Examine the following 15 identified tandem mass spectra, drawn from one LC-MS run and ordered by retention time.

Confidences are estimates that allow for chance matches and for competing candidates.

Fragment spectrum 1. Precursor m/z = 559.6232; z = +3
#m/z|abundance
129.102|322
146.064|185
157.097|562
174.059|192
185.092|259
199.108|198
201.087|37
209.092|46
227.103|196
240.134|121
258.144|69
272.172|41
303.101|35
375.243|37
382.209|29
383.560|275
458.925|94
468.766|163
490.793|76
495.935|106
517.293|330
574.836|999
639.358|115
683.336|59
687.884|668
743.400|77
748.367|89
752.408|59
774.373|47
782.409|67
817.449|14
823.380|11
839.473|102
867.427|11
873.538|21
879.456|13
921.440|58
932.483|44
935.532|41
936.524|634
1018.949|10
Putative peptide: [Acetyl]-MEPEPAAQKQPRPR (confidence 0.90)
Fragment matches:
a1	146.064
b1	174.059
internal-PAA	240.134
y2	272.172
b2	303.101
y12³⁺	458.925
y8²⁺	490.793
y10²⁺	574.836
y11²⁺	639.358
y12²⁺	687.884
y13-H2O²⁺	743.400
y13²⁺	752.408

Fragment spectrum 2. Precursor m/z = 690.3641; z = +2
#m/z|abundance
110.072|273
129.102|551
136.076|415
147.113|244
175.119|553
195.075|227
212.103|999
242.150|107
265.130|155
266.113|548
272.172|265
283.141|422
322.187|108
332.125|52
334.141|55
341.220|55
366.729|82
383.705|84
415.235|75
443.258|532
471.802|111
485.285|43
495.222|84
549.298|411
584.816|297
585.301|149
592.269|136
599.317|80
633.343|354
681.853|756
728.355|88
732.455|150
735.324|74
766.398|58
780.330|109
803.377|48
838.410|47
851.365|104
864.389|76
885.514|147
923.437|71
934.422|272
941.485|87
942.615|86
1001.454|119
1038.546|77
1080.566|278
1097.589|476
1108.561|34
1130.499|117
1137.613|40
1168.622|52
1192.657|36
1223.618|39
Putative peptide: NPAPDLCIQRPR (confidence 0.99)
Fragment matches:
y1	175.119
b2-NH3	195.075
b2	212.103
internal-IQ	242.150
b3-H2O	265.130
b3-NH3	266.113
y2	272.172
b3	283.141
internal-DLC	332.125
y7²⁺	443.258
b5	495.222
y9²⁺	549.298
y10²⁺	584.816
y11²⁺	633.343
precursor-NH3²⁺	681.853
y7	885.514
y9-NH3	1080.566
y9	1097.589
b10	1108.561
y10	1168.622
Looks chimeric with: RDLDVEGTDEPIFGKKPR [z=3] - b5 599.317, b6 728.355, y6 732.455, b9 1001.454, b10 1130.499

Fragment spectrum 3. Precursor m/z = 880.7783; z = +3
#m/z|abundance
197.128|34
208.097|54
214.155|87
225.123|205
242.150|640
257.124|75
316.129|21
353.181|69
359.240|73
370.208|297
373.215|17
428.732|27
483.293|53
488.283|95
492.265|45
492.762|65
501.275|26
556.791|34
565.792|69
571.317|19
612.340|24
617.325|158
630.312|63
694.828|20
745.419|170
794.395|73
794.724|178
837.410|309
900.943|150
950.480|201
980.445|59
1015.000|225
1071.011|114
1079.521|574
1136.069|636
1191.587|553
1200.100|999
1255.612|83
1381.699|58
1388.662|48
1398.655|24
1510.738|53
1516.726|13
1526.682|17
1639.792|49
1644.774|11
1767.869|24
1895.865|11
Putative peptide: LQQLEEVRQQEEEQQKEELAR (confidence 0.99)
Fragment matches:
a2	214.155
b2-NH3	225.123
b2	242.150
internal-QQ	257.124
b3-NH3	353.181
y3	359.240
b3	370.208
y6²⁺	373.215
y7-NH3²⁺	428.732
b4	483.293
y4	488.283
y8-H2O²⁺	492.265
y8-NH3²⁺	492.762
y8²⁺	501.275
y9-H2O²⁺	556.791
y9²⁺	565.792
b5	612.340
y5	617.325
y10²⁺	630.312
y11²⁺	694.828
y6	745.419
y14²⁺	900.943
y15²⁺	950.480
y16²⁺	1015.000
y17-NH3²⁺	1071.011
y17²⁺	1079.521
y18²⁺	1136.069
y19-NH3²⁺	1191.587
y19²⁺	1200.100
y20-NH3²⁺	1255.612
b11	1381.699
y11	1388.662
b12	1510.738
y12	1516.726
b13	1639.792
y13	1644.774
b14	1767.869

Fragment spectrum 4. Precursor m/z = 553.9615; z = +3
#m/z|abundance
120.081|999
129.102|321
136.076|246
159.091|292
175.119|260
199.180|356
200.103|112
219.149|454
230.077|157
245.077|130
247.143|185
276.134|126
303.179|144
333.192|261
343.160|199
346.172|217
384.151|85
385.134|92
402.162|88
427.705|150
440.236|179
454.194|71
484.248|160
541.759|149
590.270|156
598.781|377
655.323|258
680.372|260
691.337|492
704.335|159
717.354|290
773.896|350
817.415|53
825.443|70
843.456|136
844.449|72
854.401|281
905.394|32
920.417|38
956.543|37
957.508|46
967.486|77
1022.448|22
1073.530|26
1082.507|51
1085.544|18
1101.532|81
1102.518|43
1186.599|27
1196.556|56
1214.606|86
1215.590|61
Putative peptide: ILERTETLNQEWK (confidence 0.90)
Fragment matches:
y1-H2O	129.102
imm. W	159.091
a2	199.180
y2	333.192
y5	704.335
y11²⁺	717.354
y12²⁺	773.896
y6	817.415
b7-H2O	825.443
b7	843.456
b8	956.543

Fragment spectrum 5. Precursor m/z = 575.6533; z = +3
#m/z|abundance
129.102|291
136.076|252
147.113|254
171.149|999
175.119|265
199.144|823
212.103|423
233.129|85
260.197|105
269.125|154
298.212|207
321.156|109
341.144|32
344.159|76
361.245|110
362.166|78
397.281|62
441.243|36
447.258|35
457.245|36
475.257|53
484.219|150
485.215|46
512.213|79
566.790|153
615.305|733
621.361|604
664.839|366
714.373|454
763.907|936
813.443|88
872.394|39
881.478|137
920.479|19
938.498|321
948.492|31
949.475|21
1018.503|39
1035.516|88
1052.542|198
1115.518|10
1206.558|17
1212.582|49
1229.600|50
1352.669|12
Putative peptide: VVVVVPNEEDWKRR (confidence 0.99)
Fragment matches:
a2	171.149
y1	175.119
b2	199.144
internal-PN	212.103
b3	298.212
internal-PNE	341.144
b4	397.281
y9²⁺	615.305
y10²⁺	664.839
y11²⁺	714.373
y12²⁺	763.907
y13²⁺	813.443
y7	1018.503
y8-NH3	1115.518
y9-NH3	1212.582
y9	1229.600

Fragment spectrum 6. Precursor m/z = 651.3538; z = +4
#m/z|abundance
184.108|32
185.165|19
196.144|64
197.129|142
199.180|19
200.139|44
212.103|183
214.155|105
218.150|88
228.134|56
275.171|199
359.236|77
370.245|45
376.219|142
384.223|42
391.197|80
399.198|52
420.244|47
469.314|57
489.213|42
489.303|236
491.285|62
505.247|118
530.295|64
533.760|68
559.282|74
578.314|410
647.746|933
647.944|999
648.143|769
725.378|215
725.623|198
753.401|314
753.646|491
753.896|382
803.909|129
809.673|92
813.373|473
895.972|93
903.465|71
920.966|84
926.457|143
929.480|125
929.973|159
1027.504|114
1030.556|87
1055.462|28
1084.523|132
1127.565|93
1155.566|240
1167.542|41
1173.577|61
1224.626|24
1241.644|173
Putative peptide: LKQVYIPNYNKPNPNQISASSVK (confidence 0.90)
Fragment matches:
b3	370.245
y4	420.244
b4	469.314
y5	491.285
y6	578.314
y17-NH3²⁺	920.966
y17²⁺	929.480
y10	1030.556
y11-NH3	1127.565
y12-NH3	1224.626
y12	1241.644

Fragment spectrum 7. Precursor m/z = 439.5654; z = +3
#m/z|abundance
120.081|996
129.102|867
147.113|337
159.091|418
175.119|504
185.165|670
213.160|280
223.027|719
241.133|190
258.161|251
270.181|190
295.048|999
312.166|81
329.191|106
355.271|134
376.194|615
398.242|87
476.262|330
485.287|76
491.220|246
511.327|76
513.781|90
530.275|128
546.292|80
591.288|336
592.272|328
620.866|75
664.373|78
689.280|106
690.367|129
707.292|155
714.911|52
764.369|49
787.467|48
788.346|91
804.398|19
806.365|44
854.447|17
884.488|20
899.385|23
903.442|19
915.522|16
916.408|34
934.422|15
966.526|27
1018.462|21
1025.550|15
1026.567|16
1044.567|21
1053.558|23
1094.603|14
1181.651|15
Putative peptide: VLGIQVDTDGSGR (confidence 0.99)
Fragment matches:
y1	175.119
a2	185.165
b2	213.160
b3	270.181
y4	376.194
internal-GIQV	398.242
y5	491.220
b5	511.327
y6	592.272
y7-H2O	689.280
y7	707.292
y8-H2O	788.346
y8	806.365
y9-H2O	916.408
y9	934.422

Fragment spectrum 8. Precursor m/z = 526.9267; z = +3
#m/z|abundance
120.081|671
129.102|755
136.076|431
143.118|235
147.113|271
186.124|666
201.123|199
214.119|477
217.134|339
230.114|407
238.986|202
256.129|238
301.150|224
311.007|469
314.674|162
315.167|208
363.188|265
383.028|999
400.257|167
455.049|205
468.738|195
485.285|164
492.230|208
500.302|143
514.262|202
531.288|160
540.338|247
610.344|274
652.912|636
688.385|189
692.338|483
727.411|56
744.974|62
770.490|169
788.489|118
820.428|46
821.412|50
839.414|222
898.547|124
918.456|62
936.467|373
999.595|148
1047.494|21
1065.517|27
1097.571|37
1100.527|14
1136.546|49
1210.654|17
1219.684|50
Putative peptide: NVTQAEPFSLETDK (confidence 0.99)
Fragment matches:
imm. F	120.081
y1-H2O	129.102
y1	147.113
a2	186.124
b2	214.119
internal-TQA	301.150
b3	315.167
y3	363.188
y8²⁺	468.738
y4	492.230
b5	514.262
y7-H2O	821.412
y7	839.414
y8-H2O	918.456
y8	936.467
y9-H2O	1047.494
y9	1065.517
y10	1136.546
Looks chimeric with: VNNSSLIGVGYTQTLRPGVK [z=4] - y4 400.257, y7 770.490, y8 898.547, y9 999.595, y11 1219.684

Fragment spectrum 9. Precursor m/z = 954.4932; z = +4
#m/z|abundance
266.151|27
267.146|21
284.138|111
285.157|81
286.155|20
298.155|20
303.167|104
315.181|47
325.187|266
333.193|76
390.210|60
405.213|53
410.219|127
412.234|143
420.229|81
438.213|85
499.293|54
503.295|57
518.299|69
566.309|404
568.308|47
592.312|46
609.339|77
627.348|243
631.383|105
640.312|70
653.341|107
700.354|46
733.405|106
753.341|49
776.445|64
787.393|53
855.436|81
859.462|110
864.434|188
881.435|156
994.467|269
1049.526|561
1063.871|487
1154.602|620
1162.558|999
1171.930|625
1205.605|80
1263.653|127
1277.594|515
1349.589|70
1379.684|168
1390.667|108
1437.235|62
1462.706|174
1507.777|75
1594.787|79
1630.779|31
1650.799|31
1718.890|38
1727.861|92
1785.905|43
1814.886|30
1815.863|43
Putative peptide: SSKPVQPMSPGPWKPIPSVSPGPWKPAPSMSTASWK (confidence 0.90)
Fragment matches:
internal-PAP	266.151
internal-PW	284.138
b3-H2O	285.157
b3	303.167
y2-H2O	315.181
internal-PVQ	325.187
y2	333.193
internal-PWK	412.234
y3	420.229
internal-PGPW	438.213
b5	499.293
internal-PGPWK	566.309
y5	592.312
b6-H2O	609.339
b6	627.348
internal-PVQPMS	640.312
y14²⁺	787.393
b8	855.436
b16²⁺	859.462
y16²⁺	864.434
y9	994.467
y20²⁺	1049.526
y22²⁺	1154.602
y11	1162.558
b13	1379.684
y27²⁺	1437.235
b14	1507.777
y30²⁺	1594.787
y16	1727.861
y17	1814.886

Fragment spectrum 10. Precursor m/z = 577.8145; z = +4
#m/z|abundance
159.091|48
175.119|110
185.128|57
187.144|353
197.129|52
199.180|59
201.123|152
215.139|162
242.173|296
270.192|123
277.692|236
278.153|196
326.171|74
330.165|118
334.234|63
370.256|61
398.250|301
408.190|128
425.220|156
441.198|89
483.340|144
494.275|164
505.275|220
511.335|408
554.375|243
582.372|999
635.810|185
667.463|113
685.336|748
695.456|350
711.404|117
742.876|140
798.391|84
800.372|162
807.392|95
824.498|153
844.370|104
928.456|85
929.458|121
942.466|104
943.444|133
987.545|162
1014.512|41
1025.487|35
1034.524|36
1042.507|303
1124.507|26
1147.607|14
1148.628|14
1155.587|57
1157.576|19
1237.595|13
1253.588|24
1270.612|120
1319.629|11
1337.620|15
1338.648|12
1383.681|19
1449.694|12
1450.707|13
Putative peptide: LRQLALETIDINKDPYFMK (confidence 0.99)
Fragment matches:
internal-LA	185.128
internal-TI-CO	187.144
internal-TI-H2O	197.129
internal-TI	215.139
b2	270.192
y2	278.153
internal-TID	330.165
a3	370.256
b3	398.250
y3-NH3	408.190
y3	425.220
a4	483.340
b4	511.335
a5	554.375
b5	582.372
y10²⁺	635.810
a6	667.463
y5	685.336
b6	695.456
y12²⁺	742.876
y13-H2O²⁺	798.391
y13²⁺	807.392
b7	824.498
y7	928.456
y8	1042.507
y9	1155.587
y10-NH3	1253.588
y10	1270.612

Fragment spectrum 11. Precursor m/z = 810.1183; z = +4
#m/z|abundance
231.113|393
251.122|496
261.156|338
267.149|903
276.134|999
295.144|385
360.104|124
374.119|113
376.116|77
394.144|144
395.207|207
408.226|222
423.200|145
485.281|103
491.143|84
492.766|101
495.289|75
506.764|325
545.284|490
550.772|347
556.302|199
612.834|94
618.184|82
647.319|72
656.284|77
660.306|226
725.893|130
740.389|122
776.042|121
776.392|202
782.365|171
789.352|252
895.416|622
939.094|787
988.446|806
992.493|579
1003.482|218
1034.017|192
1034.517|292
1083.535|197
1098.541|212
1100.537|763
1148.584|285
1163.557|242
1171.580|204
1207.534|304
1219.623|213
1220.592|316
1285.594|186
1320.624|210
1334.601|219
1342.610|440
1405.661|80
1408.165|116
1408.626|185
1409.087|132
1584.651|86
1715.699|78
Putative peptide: GAFFMDEDEEVYKRDFSAPTLEDHFNK (confidence 0.99)
Fragment matches:
y2	261.156
internal-FF-CO	267.149
b3	276.134
internal-FF	295.144
internal-DED	360.104
internal-EDE	374.119
internal-MDE	376.116
internal-FMD	394.144
a4	395.207
y3	408.226
b4	423.200
internal-MDED	491.143
y4	545.284
y9²⁺	550.772
y5	660.306
y6	789.352
y22³⁺	895.416
y23³⁺	939.094
y8	1003.482
y17²⁺	1034.017
y17²⁺+i	1034.517
y18²⁺	1098.541
y9	1100.537
y10	1171.580
y22²⁺	1342.610
y12	1405.661

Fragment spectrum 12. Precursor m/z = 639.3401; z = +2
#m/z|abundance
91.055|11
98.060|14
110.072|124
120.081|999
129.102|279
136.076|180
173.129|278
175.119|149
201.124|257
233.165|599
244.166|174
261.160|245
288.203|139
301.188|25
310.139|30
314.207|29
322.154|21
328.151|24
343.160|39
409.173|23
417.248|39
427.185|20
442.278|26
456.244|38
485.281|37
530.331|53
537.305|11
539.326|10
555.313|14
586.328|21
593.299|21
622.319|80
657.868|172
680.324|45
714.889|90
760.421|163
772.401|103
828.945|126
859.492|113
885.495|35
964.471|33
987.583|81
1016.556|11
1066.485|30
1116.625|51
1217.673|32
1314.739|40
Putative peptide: SLLNGLSSFDPK (confidence 0.99)
Fragment matches:
imm. F	120.081
y1-H2O	129.102
a2	173.129
b2	201.124
y2	244.166
b3	314.207
y5	593.299
y6	680.324
y9	964.471
Looks chimeric with: FLIDNPTEKVTEIELR [z=3] - y1 175.119, b2 261.160, y2 288.203, y3 417.248, y4 530.331, y6 760.421, y7 859.492, y8 987.583, y9 1116.625, y10 1217.673

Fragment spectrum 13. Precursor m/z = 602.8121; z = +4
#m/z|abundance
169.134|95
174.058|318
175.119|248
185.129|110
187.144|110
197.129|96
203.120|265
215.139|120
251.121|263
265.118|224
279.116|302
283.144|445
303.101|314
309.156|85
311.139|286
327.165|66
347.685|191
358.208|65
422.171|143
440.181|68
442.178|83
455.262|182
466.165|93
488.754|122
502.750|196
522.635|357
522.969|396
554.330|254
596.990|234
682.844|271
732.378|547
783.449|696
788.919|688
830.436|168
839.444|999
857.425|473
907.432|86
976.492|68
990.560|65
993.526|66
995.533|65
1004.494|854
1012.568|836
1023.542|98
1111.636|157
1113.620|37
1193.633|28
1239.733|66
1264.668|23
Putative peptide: [Acetyl]-MEYFMVPTQKVPSLQHFRK (confidence 0.90)
Fragment matches:
b1	174.058
b2	303.101
internal-PTQ-H2O	309.156
internal-PTQ	327.165
internal-TQK	358.208
internal-EYF-H2O	422.171
internal-EYF	440.181
internal-YFM	442.178
internal-PTQK	455.262
b3	466.165
y13³⁺	522.635
y13³⁺+i	522.969
internal-PTQKV	554.330
y13²⁺	783.449
y8	1012.568
y9	1111.636
y10	1239.733

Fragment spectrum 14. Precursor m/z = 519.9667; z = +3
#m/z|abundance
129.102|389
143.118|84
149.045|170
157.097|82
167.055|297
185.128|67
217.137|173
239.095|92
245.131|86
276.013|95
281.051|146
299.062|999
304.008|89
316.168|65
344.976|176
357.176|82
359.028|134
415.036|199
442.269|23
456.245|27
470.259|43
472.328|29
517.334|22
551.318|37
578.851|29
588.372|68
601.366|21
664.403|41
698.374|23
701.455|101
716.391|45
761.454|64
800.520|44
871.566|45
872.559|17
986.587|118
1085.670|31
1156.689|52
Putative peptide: LENLIDVPLIQYK (confidence 0.90)
Fragment matches:
y1-H2O	129.102
b3	357.176
a4	442.269
b4	470.259
y4	551.318
y10²⁺	601.366
y5	664.403
b6	698.374
y6	761.454

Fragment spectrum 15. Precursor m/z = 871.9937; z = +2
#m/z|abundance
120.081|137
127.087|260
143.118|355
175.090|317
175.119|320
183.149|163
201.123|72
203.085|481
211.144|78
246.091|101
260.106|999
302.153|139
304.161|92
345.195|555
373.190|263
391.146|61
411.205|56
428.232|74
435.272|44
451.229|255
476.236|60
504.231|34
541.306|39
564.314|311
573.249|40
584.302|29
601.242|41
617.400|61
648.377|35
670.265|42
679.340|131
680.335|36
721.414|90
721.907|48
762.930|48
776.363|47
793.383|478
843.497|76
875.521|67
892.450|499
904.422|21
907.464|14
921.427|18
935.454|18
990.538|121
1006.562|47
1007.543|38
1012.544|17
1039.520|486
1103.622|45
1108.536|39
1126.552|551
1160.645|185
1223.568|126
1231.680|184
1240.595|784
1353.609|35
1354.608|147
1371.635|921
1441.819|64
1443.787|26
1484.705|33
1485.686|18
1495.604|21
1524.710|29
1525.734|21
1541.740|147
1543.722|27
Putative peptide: LSTPIAGLDNINVFLR (confidence 0.90)
Fragment matches:
imm. F	120.081
y1	175.119
b2	201.123
y3	435.272
y5	648.377
y13²⁺	721.414
y14-H2O²⁺	762.930
y8	990.538
y9	1103.622
y10	1160.645
y11	1231.680
y13	1441.819

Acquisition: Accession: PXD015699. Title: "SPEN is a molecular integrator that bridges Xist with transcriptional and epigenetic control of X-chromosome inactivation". organism=Mus musculus. Conditions of this sample: material: nuclear extract; extract: GFP-trap immunoprecipitate. Digestion of the proteins employed trypsin. Setup: Q Exactive HF-X, HCD.